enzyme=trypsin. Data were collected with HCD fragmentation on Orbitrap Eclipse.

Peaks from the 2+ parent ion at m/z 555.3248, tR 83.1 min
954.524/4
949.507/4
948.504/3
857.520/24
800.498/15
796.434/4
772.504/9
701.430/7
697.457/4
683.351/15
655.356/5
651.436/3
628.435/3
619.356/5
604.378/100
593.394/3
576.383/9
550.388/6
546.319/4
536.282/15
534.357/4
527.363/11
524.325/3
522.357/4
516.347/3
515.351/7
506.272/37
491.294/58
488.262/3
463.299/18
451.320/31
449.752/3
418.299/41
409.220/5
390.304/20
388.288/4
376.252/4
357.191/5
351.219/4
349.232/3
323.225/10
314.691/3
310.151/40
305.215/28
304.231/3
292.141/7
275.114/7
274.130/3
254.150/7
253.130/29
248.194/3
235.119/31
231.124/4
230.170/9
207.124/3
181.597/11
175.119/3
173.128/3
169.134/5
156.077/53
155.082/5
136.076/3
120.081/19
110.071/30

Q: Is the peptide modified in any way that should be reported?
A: Yes, the peptide bears a TMTpro tag on the N-terminus.

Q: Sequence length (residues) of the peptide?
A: Peptide length = 7 residues.

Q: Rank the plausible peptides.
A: [TMTpro]-WLPVGPH
Conf.: secure, 99%

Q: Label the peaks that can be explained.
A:
110.071	imm(H)
155.082	internal GP
156.077	y1
235.119	y2-H2O
253.130	y2
254.150	internal PVG
292.141	y3-H2O
305.215	cleaved tag
310.151	y3
409.220	y4
463.299	a1
491.294	b1
506.272	y5
546.319	parent-H2O^2+
576.383	a2
604.378	b2
619.356	y6
701.430	b3
772.504	a4
800.498	b4
857.520	b5

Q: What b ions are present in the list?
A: b1, b2, b3, b4 and b5.

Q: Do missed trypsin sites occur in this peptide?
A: Missed cleavages: none.

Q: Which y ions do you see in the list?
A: y1, y2, y3, y4, y5 and y6.

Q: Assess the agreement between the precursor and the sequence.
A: Calc. m/z 555.3250, error -0.3 ppm.